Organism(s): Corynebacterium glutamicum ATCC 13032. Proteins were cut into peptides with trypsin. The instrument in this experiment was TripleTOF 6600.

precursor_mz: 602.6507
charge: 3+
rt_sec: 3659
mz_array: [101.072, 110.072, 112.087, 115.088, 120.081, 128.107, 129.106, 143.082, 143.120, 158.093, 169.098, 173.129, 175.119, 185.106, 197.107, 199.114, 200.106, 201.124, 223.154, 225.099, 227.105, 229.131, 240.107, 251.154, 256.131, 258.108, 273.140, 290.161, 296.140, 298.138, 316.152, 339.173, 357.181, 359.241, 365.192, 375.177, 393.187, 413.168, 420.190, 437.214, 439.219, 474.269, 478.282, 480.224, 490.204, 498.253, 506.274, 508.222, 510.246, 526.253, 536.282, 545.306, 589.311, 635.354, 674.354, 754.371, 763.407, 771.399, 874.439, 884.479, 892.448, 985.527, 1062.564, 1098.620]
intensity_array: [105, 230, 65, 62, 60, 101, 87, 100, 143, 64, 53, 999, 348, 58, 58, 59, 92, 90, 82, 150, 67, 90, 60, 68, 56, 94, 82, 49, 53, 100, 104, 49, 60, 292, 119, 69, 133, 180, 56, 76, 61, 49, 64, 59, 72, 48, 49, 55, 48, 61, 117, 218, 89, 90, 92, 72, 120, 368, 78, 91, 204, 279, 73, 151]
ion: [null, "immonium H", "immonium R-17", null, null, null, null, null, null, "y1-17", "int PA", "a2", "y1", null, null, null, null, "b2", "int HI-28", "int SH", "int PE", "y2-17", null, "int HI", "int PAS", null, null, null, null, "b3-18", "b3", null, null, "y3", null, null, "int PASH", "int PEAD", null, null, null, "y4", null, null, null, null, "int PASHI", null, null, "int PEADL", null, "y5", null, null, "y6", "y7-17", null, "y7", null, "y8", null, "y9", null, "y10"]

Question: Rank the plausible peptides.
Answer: TVDPASHITIPEADLAR
How sure: secure
Not ruled out: nothing close